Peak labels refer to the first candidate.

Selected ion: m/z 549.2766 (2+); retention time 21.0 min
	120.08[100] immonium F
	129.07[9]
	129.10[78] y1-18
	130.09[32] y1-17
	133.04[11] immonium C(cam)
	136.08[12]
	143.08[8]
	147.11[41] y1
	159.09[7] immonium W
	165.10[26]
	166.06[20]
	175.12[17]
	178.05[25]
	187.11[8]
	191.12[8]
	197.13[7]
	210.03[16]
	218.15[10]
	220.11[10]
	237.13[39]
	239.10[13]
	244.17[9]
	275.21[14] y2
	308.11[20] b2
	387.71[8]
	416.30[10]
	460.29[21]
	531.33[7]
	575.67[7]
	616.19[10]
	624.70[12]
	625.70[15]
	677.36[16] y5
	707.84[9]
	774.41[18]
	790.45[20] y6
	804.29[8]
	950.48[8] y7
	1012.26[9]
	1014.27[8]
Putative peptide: FC(cam)ITWDKK (0.99)
Modified residues: carbamidomethylation on C2
Calculated mass: 1096.5376 Da
Backbone bonds with an ion: 5 of 7
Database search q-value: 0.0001
Protein match: NACHT, LRR and PYD domains-containing protein 14 (NLRP14, Q86W24)
Organism: Homo sapiens

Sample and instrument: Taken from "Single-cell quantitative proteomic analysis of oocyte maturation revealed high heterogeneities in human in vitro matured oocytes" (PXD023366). The material is from Homo sapiens. Experimental condition: material: oocyte (single cell); time: metaphase II; treatment: in vitro maturation. Digested with trypsin. Fragmentation was carried out by HCD, with Q Exactive HF as the instrument.